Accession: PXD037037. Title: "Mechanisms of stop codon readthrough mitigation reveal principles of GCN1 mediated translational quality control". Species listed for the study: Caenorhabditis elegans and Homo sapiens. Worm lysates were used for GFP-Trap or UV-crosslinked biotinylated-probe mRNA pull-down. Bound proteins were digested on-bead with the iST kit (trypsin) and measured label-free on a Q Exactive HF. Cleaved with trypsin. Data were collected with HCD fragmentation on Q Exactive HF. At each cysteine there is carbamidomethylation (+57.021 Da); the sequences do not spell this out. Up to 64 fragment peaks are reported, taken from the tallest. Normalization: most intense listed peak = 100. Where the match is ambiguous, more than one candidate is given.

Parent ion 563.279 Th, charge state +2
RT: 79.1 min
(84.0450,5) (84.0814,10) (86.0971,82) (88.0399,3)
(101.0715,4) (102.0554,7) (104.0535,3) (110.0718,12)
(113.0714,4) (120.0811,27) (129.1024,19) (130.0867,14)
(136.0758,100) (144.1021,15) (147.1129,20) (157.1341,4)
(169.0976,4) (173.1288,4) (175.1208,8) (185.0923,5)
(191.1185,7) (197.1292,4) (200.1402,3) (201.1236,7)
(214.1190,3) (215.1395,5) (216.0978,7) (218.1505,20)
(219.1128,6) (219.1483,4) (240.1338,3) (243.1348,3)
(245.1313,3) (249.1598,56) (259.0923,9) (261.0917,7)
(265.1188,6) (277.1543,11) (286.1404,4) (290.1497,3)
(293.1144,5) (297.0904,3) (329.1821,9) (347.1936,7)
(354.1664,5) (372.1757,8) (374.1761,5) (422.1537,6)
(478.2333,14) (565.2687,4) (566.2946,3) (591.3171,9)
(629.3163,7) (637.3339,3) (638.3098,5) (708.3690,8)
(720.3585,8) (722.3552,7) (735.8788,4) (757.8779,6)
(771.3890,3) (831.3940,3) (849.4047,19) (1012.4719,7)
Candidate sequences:
  LYEEIMEAK [0.99]
Elemental formula: C50H80N10O17S
Bond coverage: 8 of 8
Neutral mass: 1124.543 Da
Order not shown by the fragments: none
Annotation:
(84.0450,5) [immonium E-H2O] (84.0814,10) [immonium K-NH3] (86.0971,82) [immonium L/I] (88.0399,3) [?]
(101.0715,4) [?] (102.0554,7) [immonium E] (104.0535,3) [immonium M] (110.0718,12) [?]
(113.0714,4) [?] (120.0811,27) [?] (129.1024,19) [y1-H2O] (130.0867,14) [y1-NH3]
(136.0758,100) [immonium Y] (144.1021,15) [?] (147.1129,20) [y1] (157.1341,4) [?]
(169.0976,4) [?] (173.1288,4) [?] (175.1208,8) [?] (185.0923,5) [?]
(191.1185,7) [?] (197.1292,4) [?] (200.1402,3) [y2-H2O] (201.1236,7) [y2-NH3]
(214.1190,3) [?] (215.1395,5) [EI-CO internal] (216.0978,7) [?] (218.1505,20) [y2]
(219.1128,6) [?] (219.1483,4) [?] (240.1338,3) [?] (243.1348,3) [EI internal]
(245.1313,3) [IM internal] (249.1598,56) [a2] (259.0923,9) [EE internal] (261.0917,7) [ME internal]
(265.1188,6) [YE-CO internal] (277.1543,11) [b2] (286.1404,4) [?] (290.1497,3) [?]
(293.1144,5) [YE internal] (297.0904,3) [?] (329.1821,9) [y3-H2O] (347.1936,7) [y3]
(354.1664,5) [EEI-H2O internal] (372.1757,8) [EEI internal] (374.1761,5) [EIM internal] (422.1537,6) [YEE internal]
(478.2333,14) [y4] (565.2687,4) [?] (566.2946,3) [?] (591.3171,9) [y5]
(629.3163,7) [?] (637.3339,3) [?] (638.3098,5) [?] (708.3690,8) [?]
(720.3585,8) [y6] (722.3552,7) [?] (735.8788,4) [?] (757.8779,6) [?]
(771.3890,3) [?] (831.3940,3) [y7-H2O] (849.4047,19) [y7] (1012.4719,7) [y8]